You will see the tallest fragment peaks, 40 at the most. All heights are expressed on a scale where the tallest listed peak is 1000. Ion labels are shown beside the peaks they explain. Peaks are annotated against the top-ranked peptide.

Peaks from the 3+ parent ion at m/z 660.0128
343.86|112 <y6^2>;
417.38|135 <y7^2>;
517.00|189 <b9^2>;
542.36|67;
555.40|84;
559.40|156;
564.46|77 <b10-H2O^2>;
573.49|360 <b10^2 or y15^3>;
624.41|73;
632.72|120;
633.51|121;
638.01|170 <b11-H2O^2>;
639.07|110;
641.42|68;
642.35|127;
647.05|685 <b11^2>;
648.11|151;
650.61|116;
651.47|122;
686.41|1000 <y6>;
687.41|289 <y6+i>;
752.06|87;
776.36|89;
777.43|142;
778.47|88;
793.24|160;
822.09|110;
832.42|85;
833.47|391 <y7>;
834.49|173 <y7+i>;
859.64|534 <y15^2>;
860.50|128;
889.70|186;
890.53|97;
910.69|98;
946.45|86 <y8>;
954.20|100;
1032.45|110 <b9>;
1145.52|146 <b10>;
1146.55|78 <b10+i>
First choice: FLDVKDADQLFPEIAEK (0.90)
Mods: none | Bonds covered: 4 of 16 | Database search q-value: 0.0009 | Residues whose order the peaks leave open: F1-L2, D3-Q9, P12-K17

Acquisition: Sample origin: Magallana gigas. Sample details: material: gill mitochondria; extract: phosphoprotein-enriched mitochondrial proteins. Digestion: trypsin. Low-resolution MS/MS; allow 0.5 m/z on fragment masses.